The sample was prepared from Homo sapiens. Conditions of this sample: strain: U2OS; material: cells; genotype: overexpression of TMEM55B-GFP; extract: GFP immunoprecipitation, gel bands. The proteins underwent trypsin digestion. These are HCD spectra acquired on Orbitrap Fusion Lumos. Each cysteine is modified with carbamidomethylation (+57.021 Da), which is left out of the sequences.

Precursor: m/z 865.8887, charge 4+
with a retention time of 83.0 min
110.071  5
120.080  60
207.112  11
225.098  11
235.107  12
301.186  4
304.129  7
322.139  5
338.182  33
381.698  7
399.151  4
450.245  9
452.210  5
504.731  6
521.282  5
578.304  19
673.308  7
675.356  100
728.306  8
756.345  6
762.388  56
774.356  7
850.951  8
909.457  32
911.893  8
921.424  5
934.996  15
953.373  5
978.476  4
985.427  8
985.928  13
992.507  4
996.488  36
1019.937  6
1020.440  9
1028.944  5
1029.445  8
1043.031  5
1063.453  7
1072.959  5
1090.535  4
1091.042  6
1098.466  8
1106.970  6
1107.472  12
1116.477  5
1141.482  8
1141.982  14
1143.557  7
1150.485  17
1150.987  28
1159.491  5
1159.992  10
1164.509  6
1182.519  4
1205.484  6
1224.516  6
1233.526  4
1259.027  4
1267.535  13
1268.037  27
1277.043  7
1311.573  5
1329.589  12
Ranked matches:
1. HSGPFFTFSSSFPGHSDFSSSSFSFSPGAGAFR (0.99)
PTMs: none
Chemical formula: C160H210N40O48
Explained intensity: 83%
From protein: DnaJ homolog subfamily B member 2 (DNAJB2, P25686)
Taxon: Homo sapiens
Order not fixed by the main ion series: H1-S2, G3-F6, P13-D17, G30-R33
Assigned peaks: 450.25 -> y4+; 521.28 -> y5+; 578.30 -> y6+; 675.36 -> y7+; 338.18 -> y7++; 762.39 -> y8+; 381.70 -> y8++; 909.46 -> y9+; 996.49 -> y10+; 1143.56 -> y11+; 225.10 -> b2+; 673.31 -> b6+; 774.36 -> b7+; 921.42 -> b8+; 504.73 -> b9++; 1182.52 -> b11+; 1329.59 -> b12+; 911.89 -> b17++; 985.43 -> b18++; 1028.94 -> b19++; 1159.49 -> b22++; 978.48 -> y10-H2O+; 756.35 -> b7-H2O+; 452.21 -> b8-H2O++; 1164.51 -> b11-H2O+; 1311.57 -> b12-H2O+; 1019.94 -> b19-H2O++; 1063.45 -> b20-H2O++; 1106.97 -> b21-H2O++; 1150.49 -> b22-H2O++; 1267.54 -> b24-H2O++; 207.11 -> int. FS-CO; 235.11 -> int. FS; 304.13 -> int. FSS-H2O; 322.14 -> int. FSS; 110.07 -> immonium H; 120.08 -> immonium F; 985.93 -> b18++ iso1; 1020.44 -> b19-H2O++ iso1; 1029.45 -> b19++ iso1; 1107.47 -> b21-H2O++ iso1; 1150.99 -> b22-H2O++ iso1; 1159.99 -> b22++ iso1; 1268.04 -> b24-H2O++ iso1